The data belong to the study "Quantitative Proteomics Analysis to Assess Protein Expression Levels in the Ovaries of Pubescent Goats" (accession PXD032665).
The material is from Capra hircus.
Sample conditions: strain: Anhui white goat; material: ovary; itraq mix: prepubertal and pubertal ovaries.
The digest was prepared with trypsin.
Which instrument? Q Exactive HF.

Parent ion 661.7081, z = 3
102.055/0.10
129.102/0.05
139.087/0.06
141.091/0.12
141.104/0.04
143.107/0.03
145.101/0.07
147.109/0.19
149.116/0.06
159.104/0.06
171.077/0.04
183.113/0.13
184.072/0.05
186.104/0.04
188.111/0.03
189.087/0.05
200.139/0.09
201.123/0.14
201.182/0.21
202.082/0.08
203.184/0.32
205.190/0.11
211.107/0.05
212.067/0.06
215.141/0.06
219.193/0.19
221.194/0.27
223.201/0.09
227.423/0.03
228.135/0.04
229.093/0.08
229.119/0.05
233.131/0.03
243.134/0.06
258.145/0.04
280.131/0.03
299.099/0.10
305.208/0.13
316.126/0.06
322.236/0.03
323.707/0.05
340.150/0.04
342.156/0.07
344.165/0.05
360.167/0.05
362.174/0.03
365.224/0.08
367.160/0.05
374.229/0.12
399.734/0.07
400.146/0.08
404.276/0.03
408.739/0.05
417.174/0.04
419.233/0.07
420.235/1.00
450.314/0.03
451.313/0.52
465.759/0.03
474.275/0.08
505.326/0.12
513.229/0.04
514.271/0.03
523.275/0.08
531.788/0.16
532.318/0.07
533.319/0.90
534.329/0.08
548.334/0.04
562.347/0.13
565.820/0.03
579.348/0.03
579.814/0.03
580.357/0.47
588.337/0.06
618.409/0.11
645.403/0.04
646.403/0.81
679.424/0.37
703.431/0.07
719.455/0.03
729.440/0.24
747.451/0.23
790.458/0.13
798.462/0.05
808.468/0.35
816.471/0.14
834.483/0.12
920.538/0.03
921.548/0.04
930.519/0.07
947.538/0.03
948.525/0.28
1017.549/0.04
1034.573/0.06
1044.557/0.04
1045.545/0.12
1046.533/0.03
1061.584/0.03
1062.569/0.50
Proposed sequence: (+304.21)-DILTSNNIEVEK(+304.21), very high, 99%
Error: -6.1 ppm
Neutral mass: 1982.102 Da
Identified fragments:
y1: 451.313
y2: 580.357
y3: 679.424
y4: 808.468
y5: 921.548
b1: 420.235
b2: 533.319
b3: 646.403
b4: 747.451
b5: 834.483
b6: 948.525
b7: 1062.569
y2-H2O: 562.347
y4-H2O: 790.458
b4-H2O: 729.440
b5-H2O: 816.471
b6-H2O: 930.519
b7-H2O: 1044.557
b7-NH3: 1045.545
a2: 505.326
a3: 618.409
a4: 719.455
a7: 1034.573
int TS-H2O: 171.077
int SN-H2O: 184.072
int TS: 189.087
int NI-CO: 200.139
int EV-CO: 201.123
int SN: 202.082
int EV-H2O: 211.107
int NI: 228.135
int NN: 229.093
int EV: 229.119
int IE: 243.134
int SNN: 316.126
immonium E: 102.055
cleaved tag: 305.208